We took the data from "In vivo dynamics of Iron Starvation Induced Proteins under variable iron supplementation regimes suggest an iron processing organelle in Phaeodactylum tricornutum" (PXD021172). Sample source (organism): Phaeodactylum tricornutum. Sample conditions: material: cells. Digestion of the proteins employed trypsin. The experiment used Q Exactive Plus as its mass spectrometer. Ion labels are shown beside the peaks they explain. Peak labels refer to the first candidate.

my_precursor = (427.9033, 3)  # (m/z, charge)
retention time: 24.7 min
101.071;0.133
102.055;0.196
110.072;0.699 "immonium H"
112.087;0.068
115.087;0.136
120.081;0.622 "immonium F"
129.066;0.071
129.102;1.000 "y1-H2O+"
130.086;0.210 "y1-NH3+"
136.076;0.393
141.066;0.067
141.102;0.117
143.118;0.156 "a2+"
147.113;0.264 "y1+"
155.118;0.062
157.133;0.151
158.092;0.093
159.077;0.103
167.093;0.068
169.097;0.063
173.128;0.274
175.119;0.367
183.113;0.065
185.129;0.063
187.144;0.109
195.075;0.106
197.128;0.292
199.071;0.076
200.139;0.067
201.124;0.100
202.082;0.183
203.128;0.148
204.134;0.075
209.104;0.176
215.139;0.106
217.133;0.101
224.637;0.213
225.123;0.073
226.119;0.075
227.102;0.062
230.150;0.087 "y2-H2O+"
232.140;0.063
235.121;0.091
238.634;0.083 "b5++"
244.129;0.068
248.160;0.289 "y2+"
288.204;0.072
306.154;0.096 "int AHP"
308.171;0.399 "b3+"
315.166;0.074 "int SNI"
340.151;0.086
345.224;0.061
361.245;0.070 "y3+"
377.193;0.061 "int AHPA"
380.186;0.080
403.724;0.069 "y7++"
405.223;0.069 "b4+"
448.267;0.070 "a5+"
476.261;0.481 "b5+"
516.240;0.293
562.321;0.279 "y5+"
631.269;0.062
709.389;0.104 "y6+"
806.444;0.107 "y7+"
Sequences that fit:
1) VAHPAPFSNITK	0.99
Share of listed intensity explained: 50%
Cleavages seen: 8 of 11
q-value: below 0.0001
Organism: Phaeodactylum tricornutum
Precursor neutral mass: 1280.688 Da
Residues whose order the peaks leave open: V1-H3, S8-N9